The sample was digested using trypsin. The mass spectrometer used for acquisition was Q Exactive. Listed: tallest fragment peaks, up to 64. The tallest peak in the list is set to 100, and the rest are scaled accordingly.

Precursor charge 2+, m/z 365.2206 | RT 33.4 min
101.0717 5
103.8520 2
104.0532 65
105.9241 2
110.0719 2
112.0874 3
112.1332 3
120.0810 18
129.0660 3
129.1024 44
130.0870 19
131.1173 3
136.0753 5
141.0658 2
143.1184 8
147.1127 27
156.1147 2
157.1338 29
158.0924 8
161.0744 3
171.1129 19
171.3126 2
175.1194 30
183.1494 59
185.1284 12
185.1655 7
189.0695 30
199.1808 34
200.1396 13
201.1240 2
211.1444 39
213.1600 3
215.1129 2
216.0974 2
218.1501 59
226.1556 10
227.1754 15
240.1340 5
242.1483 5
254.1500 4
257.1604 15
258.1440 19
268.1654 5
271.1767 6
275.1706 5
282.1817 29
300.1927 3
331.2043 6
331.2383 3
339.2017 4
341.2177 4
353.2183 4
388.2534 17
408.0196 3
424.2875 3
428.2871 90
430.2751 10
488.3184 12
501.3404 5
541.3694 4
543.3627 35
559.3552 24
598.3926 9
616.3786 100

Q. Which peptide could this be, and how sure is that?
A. MGIPIAK (prob. 0.99)

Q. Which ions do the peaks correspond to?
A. y1 147.1127; y2 218.1501; y3 331.2383; y4 428.2871; y5 541.3694; y6 598.3926; b2 189.0695; y1-H2O 129.1024; y1-NH3 130.0870; y2-H2O 200.1396; y2-NH3 201.1240; a2 161.0744; GIP internal 268.1654; PIA internal 282.1817; M immonium 104.0532

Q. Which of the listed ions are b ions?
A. b2.